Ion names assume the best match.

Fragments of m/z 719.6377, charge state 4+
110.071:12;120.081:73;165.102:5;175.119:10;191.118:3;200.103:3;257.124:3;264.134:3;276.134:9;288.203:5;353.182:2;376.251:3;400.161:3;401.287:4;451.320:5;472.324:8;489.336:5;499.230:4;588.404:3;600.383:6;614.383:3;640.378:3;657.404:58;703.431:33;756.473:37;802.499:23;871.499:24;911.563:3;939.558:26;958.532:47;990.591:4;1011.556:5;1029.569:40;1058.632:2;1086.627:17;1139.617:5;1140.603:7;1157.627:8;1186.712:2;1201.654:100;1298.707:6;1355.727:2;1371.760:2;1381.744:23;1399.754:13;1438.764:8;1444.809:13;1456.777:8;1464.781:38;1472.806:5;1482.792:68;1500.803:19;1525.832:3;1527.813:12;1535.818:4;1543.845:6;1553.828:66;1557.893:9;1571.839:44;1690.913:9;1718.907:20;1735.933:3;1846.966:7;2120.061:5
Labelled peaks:
| m/z | ion |
|---|---|
| 110.071 | Imm-H |
| 120.081 | Imm-F |
| 175.119 | y1 |
| 200.103 | QA internal |
| 257.124 | GQA internal |
| 276.134 | FQ internal |
| 288.203 | y2 |
| 376.251 | b1 |
| 400.161 | HFD internal |
| 401.287 | y3 |
| 472.324 | y4 |
| 489.336 | b2 |
| 499.230 | DVHF internal |
| 588.404 | b3 |
| 600.383 | y5 |
| 640.378 | y6-NH3 |
| 657.404 | y6 |
| 703.431 | b4 |
| 756.473 | y7 |
| 802.499 | b5 |
| 871.499 | y8 |
| 911.563 | a6 |
| 939.558 | b6 |
| 958.532 | y9 |
| 1011.556 | y10-H2O |
| 1029.569 | y10 |
| 1058.632 | a7 |
| 1086.627 | b7 |
| 1139.617 | y11-H2O |
| 1140.603 | y11-NH3 |
| 1157.627 | y11 |
| 1201.654 | b8 |
| 1298.707 | b9 |
| 1371.760 | a10 |
| 1381.744 | b10-H2O |
| 1399.754 | b10 |
| 1472.806 | a11 |
| 1482.792 | b11-H2O |
| 1500.803 | b11 |
| 1543.845 | a12 |
| 1553.828 | b12-H2O |
| 1571.839 | b12 |
| 1690.913 | a13 |
| 1718.907 | b13 |
| 1846.966 | b14 |
| 2120.061 | b17 |
Sequence: [TMTpro]-AIVDVHFDPTTAFQASDVGQALLR (firm, 99%)
Mods: a TMTpro tag on the N-terminus
Chemical formula: C123[13C]7H204N32[15N]2O39
Theoretical neutral mass: 2874.5200 Da
Error: +0.6 ppm
Protein match: Agrin (Agrn, P25304)

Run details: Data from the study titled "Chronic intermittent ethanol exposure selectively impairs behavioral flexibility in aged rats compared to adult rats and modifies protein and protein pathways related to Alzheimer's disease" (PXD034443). Sample source (organism): Rattus norvegicus. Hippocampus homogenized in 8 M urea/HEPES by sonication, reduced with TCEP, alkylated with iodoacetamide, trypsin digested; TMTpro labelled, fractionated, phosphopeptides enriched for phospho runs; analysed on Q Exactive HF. Sample details: material: hippocampus; time: aged (70 weeks old at start); tmt mix: ethanol gavage and water gavage rats; fraction: 6. Protease used: trypsin. Data were collected on Q Exactive HF.